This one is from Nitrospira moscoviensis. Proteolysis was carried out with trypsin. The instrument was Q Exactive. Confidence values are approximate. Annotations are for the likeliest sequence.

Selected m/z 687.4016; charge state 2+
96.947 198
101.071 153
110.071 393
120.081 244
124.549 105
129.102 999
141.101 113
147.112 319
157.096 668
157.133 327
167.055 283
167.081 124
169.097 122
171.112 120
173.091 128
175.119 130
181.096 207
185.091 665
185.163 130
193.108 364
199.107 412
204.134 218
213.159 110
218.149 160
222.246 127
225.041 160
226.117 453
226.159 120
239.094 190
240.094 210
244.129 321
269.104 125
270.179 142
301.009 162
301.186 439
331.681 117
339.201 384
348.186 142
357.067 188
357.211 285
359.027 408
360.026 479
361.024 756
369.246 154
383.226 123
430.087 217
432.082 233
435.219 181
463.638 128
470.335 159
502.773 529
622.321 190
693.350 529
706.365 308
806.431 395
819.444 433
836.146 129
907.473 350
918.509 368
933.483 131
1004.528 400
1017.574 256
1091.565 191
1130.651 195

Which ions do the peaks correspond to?
- 147.112: y1 +K
- 204.134: y2 +G
- 348.186: y4 +GS
- 435.219: y5 +S
- 706.365: y8 +TGL
- 819.444: y9 +I
- 918.509: y10 +V
- 1017.574: y11 +V
- 1130.651: y12 +L
- 244.129: b2 +DK
- 357.211: b3 +L
- 129.102: y1-H2O
- 226.117: b2-H2O
- 339.201: b3-H2O

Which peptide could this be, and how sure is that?
DKLVVITGLSGSGK (prob. 99%)